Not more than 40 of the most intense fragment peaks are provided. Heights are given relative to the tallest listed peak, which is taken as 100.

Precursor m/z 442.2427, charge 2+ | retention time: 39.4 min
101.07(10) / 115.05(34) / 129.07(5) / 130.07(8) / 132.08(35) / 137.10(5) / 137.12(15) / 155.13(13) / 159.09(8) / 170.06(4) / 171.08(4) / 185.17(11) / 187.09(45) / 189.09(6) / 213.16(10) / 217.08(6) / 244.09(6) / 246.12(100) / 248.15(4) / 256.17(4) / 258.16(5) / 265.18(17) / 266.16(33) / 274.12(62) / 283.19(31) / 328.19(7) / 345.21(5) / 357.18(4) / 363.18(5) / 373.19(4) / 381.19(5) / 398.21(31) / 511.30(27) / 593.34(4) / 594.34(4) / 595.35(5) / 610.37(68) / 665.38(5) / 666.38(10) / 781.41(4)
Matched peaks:
- 155.13: y1
- 283.19: y2
- 398.21: y3
- 511.30: y4
- 610.37: y5
- 274.12: b2
- 373.19: b3
- 137.12: y1-H2O
- 265.18: y2-H2O
- 266.16: y2-NH3
- 381.19: y3-NH3
- 593.34: y5-NH3
- 246.12: a2
- 185.17: int(VI-CO)
- 213.16: int(VI)
- 244.09: int(DQ)
- 328.19: int(VID)
- 357.18: int(IDQ)
- 101.07: immonium Q
- 159.09: immonium W
Putative peptide: SWVIDQK(+8.01) (prob. 99%)
Mods: a heavy SILAC label on K7; Molecular formula: C34[13C]6H62N8[15N]2O12; Precursor mass error: +2.0 ppm; Explained intensity: 70%; Backbone bonds with an ion: 5 of 6; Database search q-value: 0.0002; From protein: Obg-like ATPase 1 (OLA1, Q9NTK5); Location: 191-197; Measured neutral mass: 882.471 Da; Order not fixed by the main ion series: S1-W2

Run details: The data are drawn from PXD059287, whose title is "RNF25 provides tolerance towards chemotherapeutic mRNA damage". The material is from Homo sapiens. SILAC HAP1 lysates (RIPA, 500 mM NaCl, sonication) pooled 1:1:1, acetone precipitated, trypsin digested; diGly antibody or TiO2 enrichment, SCX fractionation, StageTips; nanoLC C18 55 cm, DDA top15 HCD on Orbitrap. Sample details: strain: HAP1; material: cells; dose: 5 µM; time: 4 hours; extract: diGly (ubiquitin remnant) peptide enrichment. Protease used: trypsin. Measured on Q Exactive Plus (HCD).